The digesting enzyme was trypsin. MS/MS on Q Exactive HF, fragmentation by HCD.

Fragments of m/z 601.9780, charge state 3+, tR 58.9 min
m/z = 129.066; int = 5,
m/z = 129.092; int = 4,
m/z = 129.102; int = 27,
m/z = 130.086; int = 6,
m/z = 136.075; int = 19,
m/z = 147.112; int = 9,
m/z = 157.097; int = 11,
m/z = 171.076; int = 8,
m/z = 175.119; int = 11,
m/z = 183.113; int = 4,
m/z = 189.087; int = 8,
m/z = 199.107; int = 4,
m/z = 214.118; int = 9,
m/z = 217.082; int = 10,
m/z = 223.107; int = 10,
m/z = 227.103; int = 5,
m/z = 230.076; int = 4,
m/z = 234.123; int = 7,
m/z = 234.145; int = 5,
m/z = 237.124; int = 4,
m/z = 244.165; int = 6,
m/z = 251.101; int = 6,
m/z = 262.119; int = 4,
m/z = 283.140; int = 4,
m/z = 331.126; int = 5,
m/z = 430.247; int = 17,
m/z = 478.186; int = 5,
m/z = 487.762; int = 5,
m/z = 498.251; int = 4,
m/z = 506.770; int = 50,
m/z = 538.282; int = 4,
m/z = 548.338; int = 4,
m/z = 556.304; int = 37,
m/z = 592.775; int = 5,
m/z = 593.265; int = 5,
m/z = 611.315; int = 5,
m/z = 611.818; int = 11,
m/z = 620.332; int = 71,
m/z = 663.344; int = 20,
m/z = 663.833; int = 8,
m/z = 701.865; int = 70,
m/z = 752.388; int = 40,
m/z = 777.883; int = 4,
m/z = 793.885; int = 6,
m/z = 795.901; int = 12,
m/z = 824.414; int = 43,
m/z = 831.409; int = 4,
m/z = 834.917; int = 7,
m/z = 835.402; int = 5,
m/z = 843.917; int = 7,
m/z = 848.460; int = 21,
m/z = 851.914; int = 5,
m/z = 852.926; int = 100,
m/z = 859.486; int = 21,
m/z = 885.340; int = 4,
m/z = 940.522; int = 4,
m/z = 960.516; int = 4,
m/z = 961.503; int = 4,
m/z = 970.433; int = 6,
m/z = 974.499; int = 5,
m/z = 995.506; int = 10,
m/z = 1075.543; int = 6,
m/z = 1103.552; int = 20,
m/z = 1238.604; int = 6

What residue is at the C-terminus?
Residue: arginine (R).

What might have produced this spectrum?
{"VGGSTYQVPC(cam)EVRPVR": "99%"}

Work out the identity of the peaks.
a2 129.102
imm(Y) 136.075
b2 157.097
int(ST-18) 171.076
y1 175.119
int(ST) 189.087
b3 214.118
b4-18 283.140
y8^2 506.770
y9^2 556.304
y10-17^2 611.818
y10^2 620.332
y11^2 701.865
y12^2 752.388
y13^2 795.901
y14^2 824.414
y15-18^2 843.917
y15^2 852.926
y8-17 995.506

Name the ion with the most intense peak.
That's y15^2 at m/z 852.926, in other words the last 15 residues (GGSTYQVPCEVRPVR), charge 2+.